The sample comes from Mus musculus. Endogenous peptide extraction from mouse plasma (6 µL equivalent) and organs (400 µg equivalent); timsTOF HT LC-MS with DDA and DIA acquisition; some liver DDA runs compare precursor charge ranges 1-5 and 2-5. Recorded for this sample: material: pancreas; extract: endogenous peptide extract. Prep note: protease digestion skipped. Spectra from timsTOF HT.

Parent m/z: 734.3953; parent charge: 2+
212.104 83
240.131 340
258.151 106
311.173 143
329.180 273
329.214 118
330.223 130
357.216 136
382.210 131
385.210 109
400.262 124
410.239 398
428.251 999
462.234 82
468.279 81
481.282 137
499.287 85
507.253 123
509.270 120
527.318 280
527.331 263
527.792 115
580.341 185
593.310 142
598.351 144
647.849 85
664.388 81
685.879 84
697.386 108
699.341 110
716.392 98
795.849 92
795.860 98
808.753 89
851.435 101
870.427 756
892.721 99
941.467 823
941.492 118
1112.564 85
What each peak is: 870.427 (y9), 941.467 (y10), 357.216 (b4), 428.251 (b5), 527.318 (b6), 598.351 (b7), 462.234 (y10-H2O++), 240.131 (b3-H2O), 410.239 (b5-H2O), 580.341 (b7-H2O), 329.180 (internal SAVA), 385.210 (internal PTSV)
Proposed sequence: VSAVAVAPTSVHSSVG
Match probability: 0.90
Other possibilities: n/a
Calculated monoisotopic mass: 1466.7729 Da; Error: +2.1 ppm; Matched intensity: 59%; Bonds covered: 4 of 15; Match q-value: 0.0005; Protein: Ribosome-binding protein 1 (Rrbp1, Q99PL5)